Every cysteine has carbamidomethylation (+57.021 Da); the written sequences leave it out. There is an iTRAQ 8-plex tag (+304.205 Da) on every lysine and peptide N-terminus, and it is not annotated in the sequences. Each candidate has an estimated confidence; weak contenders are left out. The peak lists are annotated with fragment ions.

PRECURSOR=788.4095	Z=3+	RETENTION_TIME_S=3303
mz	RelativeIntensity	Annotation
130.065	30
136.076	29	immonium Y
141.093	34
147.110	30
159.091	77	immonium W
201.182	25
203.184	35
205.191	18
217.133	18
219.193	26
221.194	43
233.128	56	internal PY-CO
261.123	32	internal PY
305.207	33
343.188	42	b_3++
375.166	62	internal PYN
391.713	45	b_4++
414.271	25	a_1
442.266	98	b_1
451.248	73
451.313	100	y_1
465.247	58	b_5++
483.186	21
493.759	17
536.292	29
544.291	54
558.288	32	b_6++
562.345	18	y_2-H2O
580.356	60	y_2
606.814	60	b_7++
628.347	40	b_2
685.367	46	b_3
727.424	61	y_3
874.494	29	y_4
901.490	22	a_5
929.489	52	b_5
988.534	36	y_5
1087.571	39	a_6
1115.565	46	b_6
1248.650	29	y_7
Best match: HWGPFWPYNFFEK 0.99
Molecular formula: C105[13C]14H155N25[15N]2O24
Calculated mass: 2362.2149 Da
Matched intensity: 71%
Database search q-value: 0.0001
Specificity: one end was not made by the enzyme

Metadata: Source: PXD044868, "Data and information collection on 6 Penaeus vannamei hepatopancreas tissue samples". This sample is of Penaeus vannamei origin. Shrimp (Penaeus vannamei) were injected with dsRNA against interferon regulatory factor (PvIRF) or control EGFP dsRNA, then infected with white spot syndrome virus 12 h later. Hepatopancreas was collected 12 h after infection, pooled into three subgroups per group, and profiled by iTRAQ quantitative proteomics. Recorded for this sample: material: hepatopancreas; treatment: white spot syndrome virus infection; time: 12 h post infection. The digestion used trypsin. Acquired on Q Exactive HF.